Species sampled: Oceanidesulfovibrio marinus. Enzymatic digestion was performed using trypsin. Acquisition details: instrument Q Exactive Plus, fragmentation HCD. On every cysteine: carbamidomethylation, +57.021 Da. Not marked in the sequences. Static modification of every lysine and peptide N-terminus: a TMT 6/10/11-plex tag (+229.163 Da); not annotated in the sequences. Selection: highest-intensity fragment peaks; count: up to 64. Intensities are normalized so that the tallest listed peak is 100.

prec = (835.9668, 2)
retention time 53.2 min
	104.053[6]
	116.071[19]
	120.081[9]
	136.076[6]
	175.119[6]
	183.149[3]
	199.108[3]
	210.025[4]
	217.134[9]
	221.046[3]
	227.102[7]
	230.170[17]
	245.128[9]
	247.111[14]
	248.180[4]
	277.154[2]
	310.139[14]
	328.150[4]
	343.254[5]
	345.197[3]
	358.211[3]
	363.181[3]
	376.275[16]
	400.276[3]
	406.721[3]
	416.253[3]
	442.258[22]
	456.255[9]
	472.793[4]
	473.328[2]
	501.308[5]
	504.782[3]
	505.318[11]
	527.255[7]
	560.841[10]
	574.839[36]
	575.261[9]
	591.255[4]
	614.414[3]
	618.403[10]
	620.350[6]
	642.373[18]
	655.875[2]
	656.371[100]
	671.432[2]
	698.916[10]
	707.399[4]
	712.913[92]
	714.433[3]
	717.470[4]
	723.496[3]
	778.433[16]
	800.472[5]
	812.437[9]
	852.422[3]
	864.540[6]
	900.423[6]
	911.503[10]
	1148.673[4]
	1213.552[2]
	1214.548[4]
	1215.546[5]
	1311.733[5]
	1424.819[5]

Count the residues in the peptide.
Residues: 10.

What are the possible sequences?
DKELGFYLMP
ID confidence: firm, 99%
Also possible: -

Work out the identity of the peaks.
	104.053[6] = imm. M
	116.071[19] = y1
	120.081[9] = imm. F
	136.076[6] = imm. Y
	175.119[6] = none
	183.149[3] = none
	199.108[3] = none
	210.025[4] = none
	217.134[9] = none
	221.046[3] = none
	227.102[7] = none
	230.170[17] = tag ion
	245.128[9] = none
	247.111[14] = y2
	248.180[4] = none
	277.154[2] = internal YL
	310.139[14] = none
	328.150[4] = none
	343.254[5] = none
	345.197[3] = b1
	358.211[3] = none
	363.181[3] = none
	376.275[16] = none
	400.276[3] = none
	406.721[3] = none
	416.253[3] = none
	442.258[22] = none
	456.255[9] = none
	472.793[4] = none
	473.328[2] = none
	501.308[5] = b5²⁺
	504.782[3] = none
	505.318[11] = none
	527.255[7] = none
	560.841[10] = none
	574.839[36] = b6²⁺
	575.261[9] = none
	591.255[4] = none
	614.414[3] = none
	618.403[10] = none
	620.350[6] = none
	642.373[18] = none
	655.875[2] = none
	656.371[100] = b7²⁺
	671.432[2] = none
	698.916[10] = none
	707.399[4] = none
	712.913[92] = b8²⁺
	714.433[3] = none
	717.470[4] = none
	723.496[3] = none
	778.433[16] = b9²⁺
	800.472[5] = none
	812.437[9] = none
	852.422[3] = none
	864.540[6] = none
	900.423[6] = none
	911.503[10] = none
	1148.673[4] = b6
	1213.552[2] = none
	1214.548[4] = none
	1215.546[5] = none
	1311.733[5] = b7
	1424.819[5] = b8

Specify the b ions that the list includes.
b1, b5, b6, b7, b8 and b9.

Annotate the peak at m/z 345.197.
The ion b1 gives the peak at m/z 345.197; it corresponds to the first residue (D), charge 1+.

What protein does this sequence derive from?
PilZ domain-containing protein (E8L03_20450, A0ABX6NKJ8), residues 546 to 555; it is shared, with other genes numbering 1.

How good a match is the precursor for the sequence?
By calculation the m/z is 835.9650, which means an error of +2.1 ppm.